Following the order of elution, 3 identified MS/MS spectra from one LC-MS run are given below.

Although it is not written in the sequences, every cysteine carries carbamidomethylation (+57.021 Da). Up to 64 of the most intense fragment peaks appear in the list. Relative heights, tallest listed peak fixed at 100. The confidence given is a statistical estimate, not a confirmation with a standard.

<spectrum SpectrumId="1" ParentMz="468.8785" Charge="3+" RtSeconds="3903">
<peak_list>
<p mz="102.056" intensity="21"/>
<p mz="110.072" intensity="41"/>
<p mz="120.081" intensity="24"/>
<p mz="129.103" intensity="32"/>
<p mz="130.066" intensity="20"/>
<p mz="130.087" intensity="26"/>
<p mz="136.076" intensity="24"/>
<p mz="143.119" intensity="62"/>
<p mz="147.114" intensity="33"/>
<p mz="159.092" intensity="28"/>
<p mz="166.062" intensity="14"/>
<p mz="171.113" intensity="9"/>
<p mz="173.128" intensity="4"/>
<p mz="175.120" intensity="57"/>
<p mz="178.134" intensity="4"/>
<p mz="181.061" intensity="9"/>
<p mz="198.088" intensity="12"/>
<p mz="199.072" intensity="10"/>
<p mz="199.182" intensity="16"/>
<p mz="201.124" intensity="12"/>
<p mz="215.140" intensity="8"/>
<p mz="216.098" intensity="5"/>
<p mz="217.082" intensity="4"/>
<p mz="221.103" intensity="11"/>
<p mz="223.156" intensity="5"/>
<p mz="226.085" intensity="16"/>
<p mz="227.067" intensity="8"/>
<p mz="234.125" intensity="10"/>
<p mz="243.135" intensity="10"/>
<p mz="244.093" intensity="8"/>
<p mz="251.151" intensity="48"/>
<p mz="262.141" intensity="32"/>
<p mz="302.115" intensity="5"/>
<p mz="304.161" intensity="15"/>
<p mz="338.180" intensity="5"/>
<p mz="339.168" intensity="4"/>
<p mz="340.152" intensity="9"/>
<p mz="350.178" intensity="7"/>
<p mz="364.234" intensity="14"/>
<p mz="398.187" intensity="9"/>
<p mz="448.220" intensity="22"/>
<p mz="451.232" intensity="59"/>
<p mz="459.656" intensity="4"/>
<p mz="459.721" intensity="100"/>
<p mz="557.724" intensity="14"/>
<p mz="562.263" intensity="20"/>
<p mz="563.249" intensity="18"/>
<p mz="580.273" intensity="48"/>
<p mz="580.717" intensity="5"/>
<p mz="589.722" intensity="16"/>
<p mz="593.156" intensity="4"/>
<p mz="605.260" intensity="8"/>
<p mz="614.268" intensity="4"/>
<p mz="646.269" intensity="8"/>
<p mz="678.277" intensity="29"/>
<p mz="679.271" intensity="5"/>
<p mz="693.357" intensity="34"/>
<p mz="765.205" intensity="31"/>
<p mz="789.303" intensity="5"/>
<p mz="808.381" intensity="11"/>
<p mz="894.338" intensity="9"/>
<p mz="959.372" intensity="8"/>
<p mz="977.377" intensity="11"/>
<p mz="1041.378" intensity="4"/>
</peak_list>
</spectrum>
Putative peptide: LLHM[Oxidation]SEDDWDK (99%)
Mods: oxidation on M4 | Elemental formula: C60H89N15O22S | Calculated monoisotopic mass: 1403.6027 Da | Mass error: +7.8 ppm | Matched intensity: 33% | Neutral mass: 1403.614 Da | Order not fixed by the main ion series: S5-E6
Fragment assignments: {"immonium E": 102.06, "immonium H": 110.07, "y1-H2O": 129.10, "y1-NH3": 130.09, "y1": 147.11, "immonium W": 159.09, "a2": 199.18, "y3-NH3 2+": 216.10, "y2": 262.14, "b3": 364.23, "internal LHM[Oxidation]": 398.19, "y3": 448.22, "y9-CH4SO 2+": 557.72, "y4": 563.25, "y9-H2O 2+": 580.72, "y9 2+": 589.72, "y10-CH4SO 2+": 614.27, "y10 2+": 646.27, "y5": 678.28, "y6-H2O": 789.30, "y7": 894.34, "y8": 1041.38}

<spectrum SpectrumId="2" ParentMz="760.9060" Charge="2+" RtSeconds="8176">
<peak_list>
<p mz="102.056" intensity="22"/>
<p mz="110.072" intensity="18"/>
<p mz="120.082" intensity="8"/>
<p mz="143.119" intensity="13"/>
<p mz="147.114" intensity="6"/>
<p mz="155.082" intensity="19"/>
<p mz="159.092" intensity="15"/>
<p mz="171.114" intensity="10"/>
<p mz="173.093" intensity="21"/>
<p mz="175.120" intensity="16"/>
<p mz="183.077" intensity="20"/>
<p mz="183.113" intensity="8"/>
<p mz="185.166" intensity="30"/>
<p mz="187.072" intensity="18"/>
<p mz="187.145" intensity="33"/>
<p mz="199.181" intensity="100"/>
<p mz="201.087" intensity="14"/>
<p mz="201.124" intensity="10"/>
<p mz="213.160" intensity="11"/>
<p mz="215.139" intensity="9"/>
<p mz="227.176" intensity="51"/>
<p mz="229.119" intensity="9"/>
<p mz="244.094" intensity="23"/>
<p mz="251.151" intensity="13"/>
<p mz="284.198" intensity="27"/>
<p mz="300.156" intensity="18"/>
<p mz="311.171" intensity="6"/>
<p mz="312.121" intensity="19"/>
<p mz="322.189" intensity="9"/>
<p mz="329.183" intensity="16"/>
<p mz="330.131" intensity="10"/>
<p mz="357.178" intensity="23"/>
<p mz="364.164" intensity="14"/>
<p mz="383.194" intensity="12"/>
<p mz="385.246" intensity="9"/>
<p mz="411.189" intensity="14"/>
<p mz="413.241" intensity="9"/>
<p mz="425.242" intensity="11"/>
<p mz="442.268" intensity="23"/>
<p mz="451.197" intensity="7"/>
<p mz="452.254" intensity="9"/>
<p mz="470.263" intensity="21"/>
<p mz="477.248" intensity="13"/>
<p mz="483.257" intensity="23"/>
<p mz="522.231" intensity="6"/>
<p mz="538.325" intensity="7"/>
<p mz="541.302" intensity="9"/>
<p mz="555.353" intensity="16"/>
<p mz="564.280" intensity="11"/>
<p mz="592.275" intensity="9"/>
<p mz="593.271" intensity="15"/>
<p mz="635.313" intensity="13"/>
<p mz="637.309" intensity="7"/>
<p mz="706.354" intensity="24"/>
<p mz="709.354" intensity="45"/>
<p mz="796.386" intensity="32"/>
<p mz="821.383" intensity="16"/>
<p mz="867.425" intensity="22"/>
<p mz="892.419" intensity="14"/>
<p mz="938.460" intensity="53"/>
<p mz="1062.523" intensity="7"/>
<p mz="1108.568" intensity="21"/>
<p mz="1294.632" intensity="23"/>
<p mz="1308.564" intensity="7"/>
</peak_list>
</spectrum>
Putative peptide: ILGEGIAASPEHIDV (99%)
Mods: none | Elemental formula: C67H109N17O23 | Calculated monoisotopic mass: 1519.7882 Da | Mass error: +6.1 ppm | Matched intensity: 54% | Neutral mass: 1519.797 Da | Order not fixed by the main ion series: P10-E11, H12-V15
Fragment assignments: {"immonium E": 102.06, "immonium H": 110.07, "a2": 199.18, "b2": 227.18, "internal GEG": 244.09, "b3": 284.20, "internal LGE": 300.16, "internal LGEG": 357.18, "internal PEH": 364.16, "a4": 385.25, "b4": 413.24, "a5": 442.27, "internal SPEH": 451.20, "b5-H2O": 452.25, "b5": 470.26, "internal PEHI": 477.25, "y4": 483.26, "internal PEHID": 592.28, "y6": 709.35, "y7": 796.39, "y8": 867.43, "y9": 938.46, "y11": 1108.57, "y13": 1294.63}

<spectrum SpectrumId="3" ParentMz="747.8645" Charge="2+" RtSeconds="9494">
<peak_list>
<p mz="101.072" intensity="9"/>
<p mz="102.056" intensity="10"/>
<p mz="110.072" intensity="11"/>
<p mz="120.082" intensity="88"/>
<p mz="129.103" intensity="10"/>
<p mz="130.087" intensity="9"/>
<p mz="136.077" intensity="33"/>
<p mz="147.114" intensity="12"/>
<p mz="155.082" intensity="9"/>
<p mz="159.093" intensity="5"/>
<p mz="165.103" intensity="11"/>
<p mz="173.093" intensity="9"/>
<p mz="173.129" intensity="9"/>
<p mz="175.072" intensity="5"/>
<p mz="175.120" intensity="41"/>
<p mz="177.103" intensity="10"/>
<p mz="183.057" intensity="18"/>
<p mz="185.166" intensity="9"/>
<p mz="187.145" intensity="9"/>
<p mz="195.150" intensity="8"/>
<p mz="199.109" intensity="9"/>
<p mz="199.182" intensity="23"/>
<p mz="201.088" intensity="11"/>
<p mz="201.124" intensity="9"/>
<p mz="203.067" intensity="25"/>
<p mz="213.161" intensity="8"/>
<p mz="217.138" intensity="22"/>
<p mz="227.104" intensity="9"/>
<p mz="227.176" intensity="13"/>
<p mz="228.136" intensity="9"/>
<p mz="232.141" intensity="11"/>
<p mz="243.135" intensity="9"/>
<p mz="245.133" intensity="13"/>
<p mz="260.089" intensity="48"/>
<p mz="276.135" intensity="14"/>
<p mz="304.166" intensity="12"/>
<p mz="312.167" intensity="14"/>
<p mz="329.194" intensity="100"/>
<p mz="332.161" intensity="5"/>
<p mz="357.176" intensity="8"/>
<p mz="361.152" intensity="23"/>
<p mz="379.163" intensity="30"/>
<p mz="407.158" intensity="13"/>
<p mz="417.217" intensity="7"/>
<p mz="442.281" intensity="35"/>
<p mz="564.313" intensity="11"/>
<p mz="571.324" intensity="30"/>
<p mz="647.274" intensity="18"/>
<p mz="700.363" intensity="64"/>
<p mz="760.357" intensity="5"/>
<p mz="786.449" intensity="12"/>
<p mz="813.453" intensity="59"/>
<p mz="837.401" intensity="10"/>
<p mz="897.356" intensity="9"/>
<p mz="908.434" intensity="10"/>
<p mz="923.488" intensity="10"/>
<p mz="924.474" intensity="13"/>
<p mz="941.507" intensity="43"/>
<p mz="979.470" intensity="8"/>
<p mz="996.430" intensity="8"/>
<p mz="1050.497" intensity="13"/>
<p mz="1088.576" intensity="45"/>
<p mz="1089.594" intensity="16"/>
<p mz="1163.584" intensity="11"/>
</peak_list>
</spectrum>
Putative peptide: SDGFFQLEELPGR (90%)
Mods: none | Elemental formula: C67H99N17O22 | Calculated monoisotopic mass: 1493.7151 Da | Mass error: -0.4 ppm | Matched intensity: 60% | Neutral mass: 1493.714 Da | Order not fixed by the main ion series: S1-D2
Fragment assignments: {"immonium Q": 101.07, "immonium E": 102.06, "immonium F": 120.08, "internal PG": 155.08, "a2": 175.07, "y1": 175.12, "b2": 203.07, "y2": 232.14, "internal LE": 243.14, "b3": 260.09, "internal FQ": 276.14, "y3-NH3": 312.17, "y3": 329.19, "a4": 379.16, "b4": 407.16, "y4": 442.28, "y5": 571.32, "y6": 700.36, "y7": 813.45, "y8-H2O": 923.49, "y8-NH3": 924.47, "y8": 941.51, "y9": 1088.58}

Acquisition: The sample analysed here came from Homo sapiens. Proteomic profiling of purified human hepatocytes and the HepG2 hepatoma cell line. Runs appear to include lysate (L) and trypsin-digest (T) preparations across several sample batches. Dissociation method: HCD.